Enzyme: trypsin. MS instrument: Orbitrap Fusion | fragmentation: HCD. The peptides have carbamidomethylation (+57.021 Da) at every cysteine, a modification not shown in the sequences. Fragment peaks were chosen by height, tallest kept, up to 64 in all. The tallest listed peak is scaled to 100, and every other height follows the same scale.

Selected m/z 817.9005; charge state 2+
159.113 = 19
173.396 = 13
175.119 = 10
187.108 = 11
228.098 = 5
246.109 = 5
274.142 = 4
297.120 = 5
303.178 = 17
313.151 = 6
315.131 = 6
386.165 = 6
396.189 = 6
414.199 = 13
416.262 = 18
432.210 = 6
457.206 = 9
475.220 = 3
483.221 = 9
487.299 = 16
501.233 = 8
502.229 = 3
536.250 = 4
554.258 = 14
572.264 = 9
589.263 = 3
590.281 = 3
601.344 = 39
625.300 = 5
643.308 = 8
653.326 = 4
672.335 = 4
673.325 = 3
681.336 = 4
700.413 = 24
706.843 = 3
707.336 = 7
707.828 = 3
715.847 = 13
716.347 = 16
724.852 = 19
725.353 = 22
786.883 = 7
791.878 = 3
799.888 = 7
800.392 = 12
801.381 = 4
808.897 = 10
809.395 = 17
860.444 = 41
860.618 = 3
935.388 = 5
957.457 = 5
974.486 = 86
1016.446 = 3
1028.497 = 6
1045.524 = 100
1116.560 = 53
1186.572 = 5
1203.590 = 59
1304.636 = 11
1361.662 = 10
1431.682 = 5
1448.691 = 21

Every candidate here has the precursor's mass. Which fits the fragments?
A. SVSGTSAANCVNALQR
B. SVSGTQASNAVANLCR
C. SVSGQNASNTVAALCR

Answer: A
Matched b and y ions per candidate: 21 for A, 10 for B and 8 for C.

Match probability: 99%
Fragment matches:
159.113,a2+
175.119,y1+
187.108,b2+
228.098,SGT-H2O internal
246.109,SGT internal
274.142,b3+
303.178,y2+
313.151,b4-H2O+
414.199,b5-H2O+
416.262,y3+
432.210,b5+
487.299,y4+
501.233,b6-H2O+
572.264,b7-H2O+
590.281,b7+
601.344,y5+
643.308,b8-H2O+
672.335,y13-H2O++
681.336,y13++
700.413,y6+
715.847,y14-H2O++
716.347,y14-H2O++ isotope
724.852,y14++
725.353,y14++ isotope
808.897,p-H2O++
809.395,p-NH3++
860.444,y7+
935.388,b10+
957.457,y8-NH3+
974.486,y8+
1016.446,b11-H2O+
1028.497,y9-NH3+
1045.524,y9+
1116.560,y10+
1186.572,y11-NH3+
1203.590,y11+
1304.636,y12+
1361.662,y13+
1431.682,y14-NH3+
1448.691,y14+